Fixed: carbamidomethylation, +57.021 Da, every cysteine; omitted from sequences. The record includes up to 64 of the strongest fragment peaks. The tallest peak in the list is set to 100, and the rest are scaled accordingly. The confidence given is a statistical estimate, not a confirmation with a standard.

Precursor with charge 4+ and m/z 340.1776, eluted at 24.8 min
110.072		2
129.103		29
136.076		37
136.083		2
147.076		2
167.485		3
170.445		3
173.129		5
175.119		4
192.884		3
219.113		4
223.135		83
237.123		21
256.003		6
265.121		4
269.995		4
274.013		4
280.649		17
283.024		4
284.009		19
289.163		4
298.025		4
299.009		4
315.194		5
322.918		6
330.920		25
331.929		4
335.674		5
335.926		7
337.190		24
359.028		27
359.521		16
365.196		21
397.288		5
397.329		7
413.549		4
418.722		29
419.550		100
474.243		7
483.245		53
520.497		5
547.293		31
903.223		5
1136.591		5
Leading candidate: TYKEYIDNRR
Reliability: very strong, 99%
Formula: C59H92N18O19 | Theoretical neutral mass: 1356.6786 Da | Mass error: +2.0 ppm | Intensity explained: 67% | From protein: Rho GTPase-activating protein 21 (ARHGAP21, Q5T5U3) | Protein positions: 391-400 | Precursor neutral mass: 1356.681 Da
Peaks accounted for: 136.076 -> imm. Y, 175.119 -> y(1), 223.135 -> y(3)(2+), 237.123 -> a(2), 265.121 -> b(2), 280.649 -> y(4)(2+), 335.674 -> precursor-H2O(4+), 335.926 -> precursor-H2O(4+) iso1, 337.190 -> y(5)(2+), 365.196 -> y(8)(3+), 418.722 -> y(6)(2+), 419.550 -> y(9)(3+), 474.243 -> y(7)-H2O(2+), 483.245 -> y(7)(2+), 547.293 -> y(8)(2+)

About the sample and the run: Sampled organism(s): Homo sapiens. Proteolytic enzyme: trypsin. Fragmentation was carried out by HCD.